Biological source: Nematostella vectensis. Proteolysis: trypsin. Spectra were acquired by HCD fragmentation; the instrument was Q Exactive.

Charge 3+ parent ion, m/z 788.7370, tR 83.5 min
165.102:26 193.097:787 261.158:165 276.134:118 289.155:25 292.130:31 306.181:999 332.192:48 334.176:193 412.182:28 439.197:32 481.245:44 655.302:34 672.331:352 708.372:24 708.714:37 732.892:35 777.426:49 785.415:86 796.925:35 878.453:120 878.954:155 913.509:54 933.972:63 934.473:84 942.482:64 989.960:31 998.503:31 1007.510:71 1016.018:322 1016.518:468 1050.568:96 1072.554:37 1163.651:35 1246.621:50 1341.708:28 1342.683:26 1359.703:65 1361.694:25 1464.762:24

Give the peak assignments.
193.10 a1, 261.16 y2, 276.13 internal-FQ, 292.13 internal-QY, 306.18 a2, 332.19 y3, 334.18 b2, 412.18 internal-PNEA, 439.20 internal-FQY, 481.25 b3, 655.30 y6-NH3, 672.33 y6, 732.89 y13++, 785.42 y7, 796.93 y14++, 878.45 y15++, 878.95 y15++ isotope, 913.51 y8, 933.97 y16-NH3++, 934.47 y16-NH3++ isotope, 942.48 y16++, 1007.51 y17-NH3++, 1016.02 y17++, 1016.52 y17++ isotope, 1050.57 y9, 1072.55 y18++, 1163.65 y10

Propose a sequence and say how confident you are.
[Carbamidomethyl]-YIFQYQSDVIHKIPNEANK (85%)

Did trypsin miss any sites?
Count: 1. Location: after K12.

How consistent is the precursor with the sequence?
The calculated m/z is 788.7376, so the error is -0.8 ppm.

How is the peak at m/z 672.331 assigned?
Assignment for m/z 672.331: y6, i.e. the last 6 residues (PNEANK), charge 1+.